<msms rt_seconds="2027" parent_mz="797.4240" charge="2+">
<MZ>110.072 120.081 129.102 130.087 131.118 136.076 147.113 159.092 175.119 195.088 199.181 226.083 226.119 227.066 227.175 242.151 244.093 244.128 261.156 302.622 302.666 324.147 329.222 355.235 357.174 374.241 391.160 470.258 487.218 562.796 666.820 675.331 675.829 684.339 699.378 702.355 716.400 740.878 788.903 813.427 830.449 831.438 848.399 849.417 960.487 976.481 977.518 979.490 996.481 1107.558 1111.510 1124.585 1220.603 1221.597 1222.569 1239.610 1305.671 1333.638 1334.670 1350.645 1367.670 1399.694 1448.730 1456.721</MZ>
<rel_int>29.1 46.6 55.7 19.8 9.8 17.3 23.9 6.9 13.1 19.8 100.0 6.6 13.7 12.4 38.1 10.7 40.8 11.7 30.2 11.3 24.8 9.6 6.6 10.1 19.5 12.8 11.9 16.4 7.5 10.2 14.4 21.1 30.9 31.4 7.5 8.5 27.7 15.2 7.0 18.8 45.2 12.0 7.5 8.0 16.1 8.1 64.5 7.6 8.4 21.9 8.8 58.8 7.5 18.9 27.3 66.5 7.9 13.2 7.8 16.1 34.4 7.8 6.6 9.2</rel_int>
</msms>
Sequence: LLQDFFNGRELNK
Estimated probability: 99%
Not ruled out: none found
Modified residues: none | Formula: C72H112N20O21 | Share of listed intensity explained: 73% | Backbone bonds with an ion: 10 of 12 | Precursor neutral mass: 1592.833 Da
Ions assigned: y1 (147.113), y2 (261.156), y3 (374.241), y6 (716.400), y7 (830.449), y8 (977.518), y9 (1124.585), y9^2 (562.796), y10 (1239.610), y11 (1367.670), y11^2 (684.339), y12^2 (740.878), b2 (227.175), b3 (355.235), b4 (470.258), b10 (1220.603), y1-18 (129.102), y1-17 (130.087), y2-17 (244.128), y6-17 (699.378), y7-17 (813.427), y8-17 (960.487), y9-17 (1107.558), y10-18 (1221.597), y11-17 (1350.645), y11-18^2 (675.331), y11-17^2 (675.829), a2 (199.181), precursor-17^2 (788.903), int. LQ (242.151), int. QD (244.093), int. LQD (357.174), int. QDF (391.160), F immonium (120.081)

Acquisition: Species: Echinococcus multilocularis. Sample details: material: metacestode vesicle tissue; method: nanoLC C18, Q Exactive, data-dependent label-free. Protease: trypsin. Fragmentation = HCD.